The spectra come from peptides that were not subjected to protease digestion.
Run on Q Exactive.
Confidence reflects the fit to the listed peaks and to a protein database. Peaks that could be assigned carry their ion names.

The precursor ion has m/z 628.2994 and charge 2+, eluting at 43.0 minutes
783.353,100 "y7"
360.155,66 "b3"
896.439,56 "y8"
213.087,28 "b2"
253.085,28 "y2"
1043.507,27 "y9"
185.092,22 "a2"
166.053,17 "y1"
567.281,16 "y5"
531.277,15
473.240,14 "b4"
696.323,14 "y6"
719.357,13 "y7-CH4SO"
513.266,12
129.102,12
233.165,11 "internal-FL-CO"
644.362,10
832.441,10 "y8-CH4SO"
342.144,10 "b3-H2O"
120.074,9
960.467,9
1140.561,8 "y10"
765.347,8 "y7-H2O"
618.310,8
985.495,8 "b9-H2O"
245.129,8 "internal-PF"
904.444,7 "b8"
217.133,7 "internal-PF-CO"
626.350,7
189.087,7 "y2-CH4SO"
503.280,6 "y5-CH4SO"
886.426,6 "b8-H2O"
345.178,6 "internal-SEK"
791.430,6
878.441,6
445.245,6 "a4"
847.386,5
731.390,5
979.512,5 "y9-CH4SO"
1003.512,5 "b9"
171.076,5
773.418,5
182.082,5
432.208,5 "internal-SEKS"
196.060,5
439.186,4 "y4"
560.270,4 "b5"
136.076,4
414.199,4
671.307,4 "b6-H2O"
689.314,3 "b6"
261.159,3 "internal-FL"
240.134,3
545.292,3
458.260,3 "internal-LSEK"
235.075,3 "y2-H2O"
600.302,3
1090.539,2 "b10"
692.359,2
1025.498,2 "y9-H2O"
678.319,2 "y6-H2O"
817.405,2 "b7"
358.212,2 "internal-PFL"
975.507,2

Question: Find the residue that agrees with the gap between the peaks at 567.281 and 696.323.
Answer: Peak-to-peak difference 129.042; matches glutamate (E), residue mass 129.043.

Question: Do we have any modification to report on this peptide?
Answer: Yes, this peptide carries oxidation on M11.

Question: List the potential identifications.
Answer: {"DPFLSEKSVSM[+15.9949]": "confident"}

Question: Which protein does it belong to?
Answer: Cyclic AMP-responsive element-binding protein 3-like protein 2 (CREB3L2, Q70SY1), residues 54 to 64.